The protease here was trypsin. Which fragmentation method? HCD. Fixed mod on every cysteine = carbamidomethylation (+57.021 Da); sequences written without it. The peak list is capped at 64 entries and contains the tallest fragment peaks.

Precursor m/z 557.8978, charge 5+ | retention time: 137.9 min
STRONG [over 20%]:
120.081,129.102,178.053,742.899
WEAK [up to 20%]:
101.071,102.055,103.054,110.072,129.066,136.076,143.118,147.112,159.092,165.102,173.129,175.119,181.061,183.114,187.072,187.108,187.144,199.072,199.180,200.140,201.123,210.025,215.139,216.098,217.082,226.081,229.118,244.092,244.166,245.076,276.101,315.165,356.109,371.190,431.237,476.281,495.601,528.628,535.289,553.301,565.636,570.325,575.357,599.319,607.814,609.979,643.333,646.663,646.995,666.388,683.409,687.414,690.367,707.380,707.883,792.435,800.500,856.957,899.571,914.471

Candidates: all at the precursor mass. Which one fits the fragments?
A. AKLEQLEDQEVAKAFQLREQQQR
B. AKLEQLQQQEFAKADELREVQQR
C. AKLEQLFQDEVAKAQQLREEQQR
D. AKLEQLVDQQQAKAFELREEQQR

Option C: AKLEQLFQDEVAKAQQLREEQQR. Matching the b and y ions to the spectrum gives 5 for A, 6 for B, 13 for C and 7 for D.

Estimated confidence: almost certain
What each peak is:
120.081	imm. F
742.899	y12++
643.333	y10++
175.119	y1
707.883	y11++ isotope
707.380	y11++
102.055	imm. E
101.071	imm. Q
792.435	y13++
683.409	b6
200.140	b2
570.325	b5
856.957	y14++
607.814	y9++
371.190	LEQ internal
528.628	y13+++
553.301	b5-NH3
431.237	y3
183.114	b2-NH3
495.601	y12+++
666.388	b6-NH3